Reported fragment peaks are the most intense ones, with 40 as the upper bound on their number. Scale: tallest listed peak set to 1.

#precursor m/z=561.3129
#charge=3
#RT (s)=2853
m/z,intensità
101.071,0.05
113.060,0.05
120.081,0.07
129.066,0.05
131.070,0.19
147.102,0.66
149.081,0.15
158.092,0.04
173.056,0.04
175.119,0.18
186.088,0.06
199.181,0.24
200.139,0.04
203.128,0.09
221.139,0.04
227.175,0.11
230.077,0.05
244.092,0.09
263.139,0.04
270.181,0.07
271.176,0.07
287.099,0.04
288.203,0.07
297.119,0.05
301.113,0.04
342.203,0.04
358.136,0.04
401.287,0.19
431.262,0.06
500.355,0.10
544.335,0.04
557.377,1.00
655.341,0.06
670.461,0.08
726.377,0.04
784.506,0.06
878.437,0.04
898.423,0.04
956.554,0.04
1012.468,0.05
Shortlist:
1) LLDQGQAGDNIGVLLR, 0.99
PTMs: none; Elemental formula: C72H124N22O24; Calculated monoisotopic mass: 1680.9159 Da; Precursor error: +0.6 ppm
Interpreted peaks: 101.07 immonium Q, 129.07 int(AG), 158.09 y1-NH3, 173.06 int(GD), 175.12 y1, 186.09 int(QG), 199.18 a2, 227.18 b2, 230.08 int(DN), 244.09 int(DQ), 270.18 int(IGV), 271.18 y2-NH3, 287.10 int(GDN), 288.20 y2, 301.11 int(DQG), 342.20 b3, 358.14 int(AGDN), 401.29 y3, 500.36 y4, 557.38 y5, 655.34 b6, 670.46 y6, 726.38 b7, 784.51 y7, 898.42 b9, 956.55 y9, 1012.47 b10

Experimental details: Cleaved with trypsin. Instrument and fragmentation method: Q Exactive HF, HCD.